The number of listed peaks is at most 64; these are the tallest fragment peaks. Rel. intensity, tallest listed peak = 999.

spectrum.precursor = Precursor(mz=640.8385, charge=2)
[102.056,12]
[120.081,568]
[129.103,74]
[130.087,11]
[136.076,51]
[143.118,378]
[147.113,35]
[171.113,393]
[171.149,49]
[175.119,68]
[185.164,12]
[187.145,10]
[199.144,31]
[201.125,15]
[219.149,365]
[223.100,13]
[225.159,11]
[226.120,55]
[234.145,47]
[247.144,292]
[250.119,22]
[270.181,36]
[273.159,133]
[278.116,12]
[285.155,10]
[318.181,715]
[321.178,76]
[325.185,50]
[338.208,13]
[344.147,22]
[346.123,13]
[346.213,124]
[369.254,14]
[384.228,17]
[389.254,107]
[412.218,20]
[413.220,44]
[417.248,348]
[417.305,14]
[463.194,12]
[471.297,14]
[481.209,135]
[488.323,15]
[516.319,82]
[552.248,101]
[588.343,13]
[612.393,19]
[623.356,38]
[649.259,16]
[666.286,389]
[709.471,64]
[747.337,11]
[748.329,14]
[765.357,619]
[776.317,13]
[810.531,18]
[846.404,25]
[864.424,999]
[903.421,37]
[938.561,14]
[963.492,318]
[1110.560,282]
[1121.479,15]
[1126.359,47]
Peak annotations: 120.081 is imm(F), 129.103 is y1-H2O, 130.087 is y1-NH3, 143.118 is a2, 147.113 is y1, 171.113 is b2, 171.149 is VV-CO internal, 199.144 is VV internal, 219.149 is VF-CO internal, 234.145 is y2, 247.144 is VF internal, 285.155 is VNA internal, 318.181 is b3, 321.178 is y3, 346.213 is VFV internal, 389.254 is a4, 417.248 is b4, 463.194 is y4-H2O, 481.209 is y4, 488.323 is a5, 516.319 is b5, 552.248 is y5, 649.259 is y6-NH3, 666.286 is y6, 748.329 is y7-NH3, 765.357 is y7, 864.424 is y8, 963.492 is y9, 1110.560 is y10
Peptide: AVFVVVNAC(cam)SSK
Certainty: 0.99
Modifications: carbamidomethylation on C9
Precursor neutral mass: 1279.662 Da
Stretches of unproven order: A1-V2

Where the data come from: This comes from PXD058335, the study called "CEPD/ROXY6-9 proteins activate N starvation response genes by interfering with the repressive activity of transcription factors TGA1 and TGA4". The material is from Arabidopsis thaliana. Recorded for this sample: strain: Col-0; material: root; treatment: biotin 150 µM, 1 h; extract: streptavidin pull-down of biotinylated proteins. Digestion: trypsin. MS/MS acquired on Q Exactive HF. Fragments with a clear isotope pattern were recalculated as singly charged ions.